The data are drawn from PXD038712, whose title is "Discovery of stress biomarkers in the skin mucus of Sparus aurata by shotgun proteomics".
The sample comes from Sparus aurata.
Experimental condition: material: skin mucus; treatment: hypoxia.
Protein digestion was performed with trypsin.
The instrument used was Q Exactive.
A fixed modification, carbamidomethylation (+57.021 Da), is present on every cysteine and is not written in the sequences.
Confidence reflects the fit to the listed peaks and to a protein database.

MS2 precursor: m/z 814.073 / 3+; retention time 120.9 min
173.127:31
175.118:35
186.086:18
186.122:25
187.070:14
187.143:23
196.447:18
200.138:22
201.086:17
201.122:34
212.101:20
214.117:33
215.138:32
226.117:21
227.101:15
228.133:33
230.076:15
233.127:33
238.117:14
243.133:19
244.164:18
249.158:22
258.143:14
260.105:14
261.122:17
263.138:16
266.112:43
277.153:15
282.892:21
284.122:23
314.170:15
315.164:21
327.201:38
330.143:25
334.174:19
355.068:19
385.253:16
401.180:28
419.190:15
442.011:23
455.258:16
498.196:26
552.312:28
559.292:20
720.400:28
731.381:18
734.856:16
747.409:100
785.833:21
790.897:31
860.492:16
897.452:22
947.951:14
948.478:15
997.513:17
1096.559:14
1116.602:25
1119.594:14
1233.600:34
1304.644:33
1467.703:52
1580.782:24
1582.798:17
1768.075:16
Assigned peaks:
747.409 y6
1467.703 y12
266.112 b3-H2O
327.201 int. INV
1233.600 y10
1304.644 y11
790.897 y13^2
1580.782 y13
284.122 b3
897.452 y15^2
315.164 int. SIN
997.513 y17^2
860.492 y7
187.070 b2
Hits:
* EGPYSINVLYADEEIPRSPYK	very high
Modifications: none; Formula: C111H166N26O36; Calculated mass: 2439.1958 Da; Bonds covered: 10 of 20; From protein: Filamin A (flna, A0A671TIY6); Location: 1508-1528; Species: Sparus aurata; Precursor neutral mass: 2439.197 Da